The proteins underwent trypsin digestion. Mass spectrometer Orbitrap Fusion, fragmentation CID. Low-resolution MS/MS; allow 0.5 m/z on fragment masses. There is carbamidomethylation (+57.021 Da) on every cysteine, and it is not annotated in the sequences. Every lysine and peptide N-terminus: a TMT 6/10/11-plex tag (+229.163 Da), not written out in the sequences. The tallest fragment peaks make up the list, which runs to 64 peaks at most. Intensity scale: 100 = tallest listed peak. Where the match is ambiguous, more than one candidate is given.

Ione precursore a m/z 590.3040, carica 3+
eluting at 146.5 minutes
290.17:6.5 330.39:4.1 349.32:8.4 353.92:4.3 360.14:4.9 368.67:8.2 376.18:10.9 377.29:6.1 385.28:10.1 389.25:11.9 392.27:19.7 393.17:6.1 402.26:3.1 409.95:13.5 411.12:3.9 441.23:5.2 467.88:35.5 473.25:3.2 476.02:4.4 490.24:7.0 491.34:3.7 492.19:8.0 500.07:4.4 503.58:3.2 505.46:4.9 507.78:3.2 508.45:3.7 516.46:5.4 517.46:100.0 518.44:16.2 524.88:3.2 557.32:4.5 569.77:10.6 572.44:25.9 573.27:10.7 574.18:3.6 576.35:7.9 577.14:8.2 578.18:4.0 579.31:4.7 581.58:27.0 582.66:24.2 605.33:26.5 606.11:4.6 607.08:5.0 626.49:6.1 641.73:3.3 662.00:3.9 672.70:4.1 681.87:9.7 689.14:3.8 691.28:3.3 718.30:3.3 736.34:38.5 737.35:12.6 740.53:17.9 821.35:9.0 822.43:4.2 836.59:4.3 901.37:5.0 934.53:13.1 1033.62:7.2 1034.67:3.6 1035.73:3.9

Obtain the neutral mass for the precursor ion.
By the relation M = (m/z − 1.00728) × 3, M is 1767.890 Da.

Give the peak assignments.
290.17 (y2+), 389.25 (y3+), 736.34 (y6+), 368.67 (y6++), 492.19 (b2+), 821.35 (b5+), 934.53 (b6+), 467.88 (b6++), 1033.62 (b7+), 517.46 (b7++), 740.53 (b11++), 718.30 (y6-H2O+), 681.87 (b10-H2O++), 605.33 (y5+ or b3+), 737.35 (y6+ M+1), 822.43 (b5+ M+1), 1034.67 (b7+ M+1)

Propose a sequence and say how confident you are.
DFLTDLVMSEVDR
P(correct): 0.99

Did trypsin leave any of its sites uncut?
There are none.